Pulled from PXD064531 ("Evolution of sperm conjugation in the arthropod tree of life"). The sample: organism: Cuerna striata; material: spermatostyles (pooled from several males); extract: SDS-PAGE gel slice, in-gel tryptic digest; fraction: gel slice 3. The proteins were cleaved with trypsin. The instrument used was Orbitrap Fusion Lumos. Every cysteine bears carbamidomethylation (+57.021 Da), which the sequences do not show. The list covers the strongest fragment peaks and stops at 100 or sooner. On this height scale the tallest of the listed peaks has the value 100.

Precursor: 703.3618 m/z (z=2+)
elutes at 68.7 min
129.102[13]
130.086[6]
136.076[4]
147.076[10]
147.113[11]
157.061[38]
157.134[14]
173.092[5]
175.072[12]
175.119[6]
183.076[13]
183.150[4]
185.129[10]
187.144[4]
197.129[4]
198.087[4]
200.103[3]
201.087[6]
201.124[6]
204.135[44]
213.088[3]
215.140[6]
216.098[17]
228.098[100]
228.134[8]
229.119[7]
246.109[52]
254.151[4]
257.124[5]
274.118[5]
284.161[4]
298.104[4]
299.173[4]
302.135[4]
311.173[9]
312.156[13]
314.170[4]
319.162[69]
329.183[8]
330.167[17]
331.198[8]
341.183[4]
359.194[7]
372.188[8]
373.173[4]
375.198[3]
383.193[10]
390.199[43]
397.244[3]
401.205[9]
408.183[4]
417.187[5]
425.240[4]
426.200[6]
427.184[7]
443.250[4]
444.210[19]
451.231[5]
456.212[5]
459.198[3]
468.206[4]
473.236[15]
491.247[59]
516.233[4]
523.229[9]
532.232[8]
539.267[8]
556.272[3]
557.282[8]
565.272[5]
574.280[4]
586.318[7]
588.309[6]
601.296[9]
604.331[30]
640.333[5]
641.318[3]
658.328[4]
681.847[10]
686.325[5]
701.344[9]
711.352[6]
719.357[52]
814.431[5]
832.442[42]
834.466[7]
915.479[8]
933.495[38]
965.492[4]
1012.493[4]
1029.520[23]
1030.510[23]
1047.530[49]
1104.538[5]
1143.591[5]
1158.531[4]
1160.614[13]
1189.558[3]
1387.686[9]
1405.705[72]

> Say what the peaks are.
y1 +K (147.113), y2 +G (204.135), y3 +N[+0.9840] (319.162), y4 +A (390.199), y5 +T (491.247), y6 +I (604.331), y7 +D (719.357), y8 +L (832.442), y9 +T (933.495), y10 +N (1047.530), y11 +L (1160.614), b2 +SS (175.072), b3 +A (246.109), b4 +L (359.194), b5 +N (473.236), b6 +T (574.280), b9 +LDI (915.479), y1-H2O (129.102), y1-NH3 (130.086), y3-NH3 (302.135), y4-H2O (372.188), y4-NH3 (373.173), y6-H2O (586.318), y7-H2O (701.344), y8-H2O (814.431), y10-H2O (1029.520), y10-NH3 (1030.510), y11-NH3 (1143.591), b2-H2O (157.061), b3-H2O (228.098), b4-H2O (341.183), b5-NH3 (456.212), b6-H2O (556.272), a2 (147.076), a4 (331.198), AL-CO internal (157.134), TA internal (173.092), AL internal (185.129), TL-CO internal (187.144), TL-H2O internal (197.129), NT-H2O internal (198.087), LD-CO internal (201.124), TL internal (215.140), NT internal (216.098), LN internal (228.134), LD internal (229.119), ALN internal (299.173), LNT-H2O internal (311.173), TLD-H2O internal (312.156), LNT internal (329.183), TLD internal (330.167), DITA internal (401.205), TLDI internal (443.250), NTLD internal (444.210)

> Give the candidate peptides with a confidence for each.
1. SSALNTLDITAN[+0.9840]GK: 99%